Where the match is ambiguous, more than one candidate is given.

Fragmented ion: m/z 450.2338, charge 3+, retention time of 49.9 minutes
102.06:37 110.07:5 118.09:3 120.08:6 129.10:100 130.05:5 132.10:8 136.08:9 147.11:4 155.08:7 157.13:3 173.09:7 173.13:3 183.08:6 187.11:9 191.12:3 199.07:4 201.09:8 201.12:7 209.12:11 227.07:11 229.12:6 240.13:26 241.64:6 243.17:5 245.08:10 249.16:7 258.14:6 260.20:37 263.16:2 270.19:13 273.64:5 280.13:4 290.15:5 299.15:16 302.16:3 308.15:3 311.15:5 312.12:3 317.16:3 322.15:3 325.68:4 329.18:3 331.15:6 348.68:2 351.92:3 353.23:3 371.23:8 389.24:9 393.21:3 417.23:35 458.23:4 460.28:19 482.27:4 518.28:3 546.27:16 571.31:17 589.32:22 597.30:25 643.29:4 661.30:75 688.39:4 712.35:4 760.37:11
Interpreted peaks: 102.06 is immonium E, 132.10 is y1, 173.09 is internal EA-CO, 183.08 is internal EA-H2O, 201.09 is internal EA, 201.12 is internal VE-CO, 209.12 is b3^2+, 227.07 is internal ED-H2O, 229.12 is internal VE, 240.13 is internal EK-H2O, 243.17 is y2-NH3, 245.08 is internal ED, 258.14 is internal EK, 260.20 is y2, 270.19 is b2, 273.64 is b4^2+, 322.15 is b5-H2O^2+, 329.18 is internal AEK, 331.15 is b5^2+, 353.23 is b3-CH4SO, 371.23 is y3-H2O, 389.24 is y3, 417.23 is b3, 458.23 is internal EAEK, 460.28 is y4, 482.27 is b4-CH4SO, 518.28 is a4, 546.27 is b4, 571.31 is y5-H2O, 589.32 is y5, 597.30 is b5-CH4SO, 643.29 is b5-H2O, 661.30 is b5, 688.39 is y6, 760.37 is b6
Leading candidate: RLM[Oxidation]EDVEAEKL 99%
Elemental formula: C56H97N15O21S
Calculated monoisotopic mass: 1347.6704 Da
Precursor mass error: +6.8 ppm
Bond coverage: 9 of 10
Measured neutral mass: 1347.680 Da
Order not shown by the fragments: R1-L2

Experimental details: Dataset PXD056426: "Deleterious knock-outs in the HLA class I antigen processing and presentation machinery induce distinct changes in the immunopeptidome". organism=Homo sapiens. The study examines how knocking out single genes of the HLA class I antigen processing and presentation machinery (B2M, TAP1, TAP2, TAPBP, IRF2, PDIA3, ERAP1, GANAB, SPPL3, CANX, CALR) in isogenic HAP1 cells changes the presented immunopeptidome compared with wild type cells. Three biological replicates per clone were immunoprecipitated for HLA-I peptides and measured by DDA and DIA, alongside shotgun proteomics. Sample conditions: strain: HAP1; material: cultured cells; extract: HLA class I immunopeptides (W6/32 immunoprecipitation). Digestion: none; peptides measured without protease treatment. Spectra from Q Exactive HF, fragmentation method HCD.